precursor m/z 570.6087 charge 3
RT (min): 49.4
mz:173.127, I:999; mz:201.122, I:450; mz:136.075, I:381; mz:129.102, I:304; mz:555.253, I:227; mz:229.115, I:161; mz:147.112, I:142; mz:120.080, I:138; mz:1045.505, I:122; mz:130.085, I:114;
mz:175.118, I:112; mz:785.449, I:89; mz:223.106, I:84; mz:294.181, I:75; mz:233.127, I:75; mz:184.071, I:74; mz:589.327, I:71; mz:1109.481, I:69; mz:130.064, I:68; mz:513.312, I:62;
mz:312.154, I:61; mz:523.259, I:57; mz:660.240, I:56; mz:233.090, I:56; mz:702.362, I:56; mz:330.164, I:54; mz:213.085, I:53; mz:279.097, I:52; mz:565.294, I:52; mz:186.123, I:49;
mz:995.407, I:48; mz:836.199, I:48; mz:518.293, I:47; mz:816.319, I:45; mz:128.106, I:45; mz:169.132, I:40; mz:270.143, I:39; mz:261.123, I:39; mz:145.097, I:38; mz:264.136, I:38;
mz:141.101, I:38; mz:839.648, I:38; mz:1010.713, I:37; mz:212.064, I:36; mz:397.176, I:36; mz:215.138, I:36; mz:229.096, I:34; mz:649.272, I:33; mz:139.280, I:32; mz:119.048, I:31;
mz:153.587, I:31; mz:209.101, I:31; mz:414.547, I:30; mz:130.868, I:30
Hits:
  SIVETAPYM(+15.99)HDGVFK - fairly high
Mods: oxidation on M9 | Molecular formula: C77H116N18O24S | Mass error: -5.1 ppm | Bonds covered: 6 of 14 | Taxon: Nitrospira moscoviensis | Neutral mass: 1708.804 Da | Order not shown by the fragments: S1-I2, V3-A6, P7-M9, D11-V13
Matched peaks: y1 (147.112) | y2 (294.181) | y5 (565.294) | y6 (702.362) | y9 (1109.481) | y9²⁺ (555.253) | b2 (201.122) | y1-H2O (129.102) | y1-NH3 (130.085) | y8-NH3 (995.407) | y9-CH4SO (1045.505) | y9-CH4SO²⁺ (523.259) | a2 (173.127) | int. VE (229.115) | int. PY-CO (233.127) | int. PY (261.123) | int. TAP (270.143) | int. VET-H2O (312.154) | int. VET (330.164) | int. PYM(+15.99)HD (660.240) | Imm-F (120.080) | Imm-Y (136.075)

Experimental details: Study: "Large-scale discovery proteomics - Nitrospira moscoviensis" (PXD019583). Sample from Nitrospira moscoviensis. Sample details: run type: fraction series; strain: M-1; genome: NZ_CP011801.1; material: cells; medium: NOB mineral salts medium with nitrite; setting: membrane bioreactor, steady state; extract: soluble protein fraction, high pH reversed-phase fractionated; fraction: high pH fraction 4. Proteolytic enzyme: trypsin. Instrument = Q Exactive.